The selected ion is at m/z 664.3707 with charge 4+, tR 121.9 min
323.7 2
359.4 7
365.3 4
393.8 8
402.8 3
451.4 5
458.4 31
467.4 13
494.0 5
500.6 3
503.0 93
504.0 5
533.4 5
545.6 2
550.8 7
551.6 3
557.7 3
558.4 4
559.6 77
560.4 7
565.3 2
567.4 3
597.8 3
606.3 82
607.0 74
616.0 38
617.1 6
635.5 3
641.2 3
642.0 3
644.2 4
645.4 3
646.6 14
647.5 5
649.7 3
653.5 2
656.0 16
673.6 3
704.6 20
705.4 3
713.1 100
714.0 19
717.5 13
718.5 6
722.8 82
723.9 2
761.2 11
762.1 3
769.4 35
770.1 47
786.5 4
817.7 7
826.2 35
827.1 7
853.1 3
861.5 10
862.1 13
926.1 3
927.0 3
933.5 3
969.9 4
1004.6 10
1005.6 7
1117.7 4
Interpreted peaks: 713.1: y9²⁺ | 503.0: b7²⁺ | 606.3: y7²⁺ | 722.8: b11²⁺ | 559.6: b8²⁺ | 616.0: b9²⁺ | 826.2: y11²⁺ | 769.4: y10²⁺ | 656.0: y8²⁺ | 646.6: b3 | 717.5: b4 | 467.4: b6²⁺ | 1004.6: b7 | 861.5: y12²⁺ | 1005.6: b7 M+1 | 718.5: b4 M+1 | 647.5: b3 M+1 | 533.4: b2 | 365.3: y2 | 786.5: b5-H2O | 1117.7: b8 | 926.1: y13²⁺ | 567.4: y4 | 933.5: b6
Interpretation: [+304.2071]-EVLASEAILNVPDK[+304.2071]SDW[+3.9949]R (0.85) / something else (0.15)
Molecular formula: C105[13C]14H194N26[15N]4O37; Share of listed intensity explained: 66%; Backbone bonds with an ion: 12 of 17; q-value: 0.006

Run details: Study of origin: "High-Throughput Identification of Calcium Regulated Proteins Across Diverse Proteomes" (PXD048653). Sampled organism(s): Homo sapiens. Proteins were digested with trypsin. Acquisition: CID on Orbitrap Eclipse. MS2 resolution: low (0.5 m/z tolerance).